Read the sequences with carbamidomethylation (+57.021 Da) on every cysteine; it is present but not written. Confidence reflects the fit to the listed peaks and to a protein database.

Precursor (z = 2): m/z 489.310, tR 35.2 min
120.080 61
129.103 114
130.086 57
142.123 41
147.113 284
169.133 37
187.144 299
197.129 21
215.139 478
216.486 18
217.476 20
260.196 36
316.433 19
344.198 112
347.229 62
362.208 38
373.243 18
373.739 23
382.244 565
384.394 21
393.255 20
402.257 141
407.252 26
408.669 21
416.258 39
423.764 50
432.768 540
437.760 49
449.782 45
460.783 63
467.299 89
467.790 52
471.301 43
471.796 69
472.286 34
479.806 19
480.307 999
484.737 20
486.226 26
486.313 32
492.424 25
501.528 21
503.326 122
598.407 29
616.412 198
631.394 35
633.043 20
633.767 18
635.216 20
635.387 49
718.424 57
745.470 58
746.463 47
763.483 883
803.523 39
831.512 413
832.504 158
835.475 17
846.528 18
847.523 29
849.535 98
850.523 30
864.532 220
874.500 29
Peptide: LTFLRSLK (99%)
Mods: none; Molecular formula: C46H80N12O11; Precursor neutral mass: 976.605 Da; Residues whose order the peaks leave open: none
Fragment matches:
480.307: prec-H2O²⁺
763.483: y6
382.244: y6²⁺
432.768: y7²⁺
215.139: b2
831.512: b7
187.144: a2
147.113: y1
864.532: y7
616.412: y5
503.326: y4
129.103: y1-H2O
344.198: b3-H2O
347.229: y3
120.080: imm(F)
745.470: y6-H2O
718.424: b6
130.086: y1-NH3
423.764: y7-H2O²⁺
746.463: y6-NH3
416.258: b7²⁺
362.208: b3
260.196: y2
631.394: b5
598.407: y5-H2O
407.252: b7-H2O²⁺
197.129: b2-H2O
373.243: y6-H2O²⁺
846.528: y7-H2O

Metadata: The sample: run type: standard. The fragments were produced by HCD. No biological sample was used; the peptides were synthesised.